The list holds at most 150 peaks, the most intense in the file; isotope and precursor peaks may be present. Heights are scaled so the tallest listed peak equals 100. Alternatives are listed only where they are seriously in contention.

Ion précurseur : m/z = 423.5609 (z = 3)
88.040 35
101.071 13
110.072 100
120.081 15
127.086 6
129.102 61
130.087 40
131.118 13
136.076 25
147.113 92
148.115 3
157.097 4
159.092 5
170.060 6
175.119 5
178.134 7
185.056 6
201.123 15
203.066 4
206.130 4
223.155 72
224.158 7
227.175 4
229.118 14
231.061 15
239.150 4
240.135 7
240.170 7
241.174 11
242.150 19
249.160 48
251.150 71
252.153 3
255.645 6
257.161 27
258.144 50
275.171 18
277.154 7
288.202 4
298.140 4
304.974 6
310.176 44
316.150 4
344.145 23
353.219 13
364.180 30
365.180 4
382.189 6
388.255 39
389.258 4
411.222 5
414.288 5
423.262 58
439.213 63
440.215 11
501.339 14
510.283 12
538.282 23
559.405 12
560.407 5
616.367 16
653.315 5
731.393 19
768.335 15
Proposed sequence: HLMGVDDLLQK
Reliability: very strong
Modifications: none; Formula: C55H93N15O17S; Bonds covered: 9 of 10; Protein: Uncharacterized protein (DPMN_099622, A0A9D4R8C5); Taxon: Dreissena polymorpha; Neutral mass: 1267.661 Da; Order not fixed by the main ion series: H1-L2
Peaks accounted for: 88.040 (imm. D); 101.071 (imm. Q); 110.072 (imm. H); 129.102 (y1-18); 130.087 (y1-17); 147.113 (y1); 148.115 (y1+i); 157.097 (internal-GV); 201.123 (internal-DL-28); 203.066 (internal-DD-28); 223.155 (a2); 224.158 (a2+i); 227.175 (internal-LL); 229.118 (internal-DL); 231.061 (internal-DD); 242.150 (internal-LQ); 251.150 (b2); 252.153 (b2+i); 257.161 (y2-18); 258.144 (y2-17); 275.171 (y2); 344.145 (internal-DDL); 364.180 (b3-18); 365.180 (b3-18+i); 382.189 (b3); 388.255 (y3); 389.258 (y3+i); 439.213 (b4); 440.215 (b4+i); 501.339 (y4); 510.283 (a5); 538.282 (b5); 616.367 (y5); 731.393 (y6); 768.335 (b7)

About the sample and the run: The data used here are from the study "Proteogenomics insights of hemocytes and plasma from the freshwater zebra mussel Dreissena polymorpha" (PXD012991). The sample analysed here came from Dreissena polymorpha. Protein cleavage by trypsin. The instrument in this experiment was Q Exactive.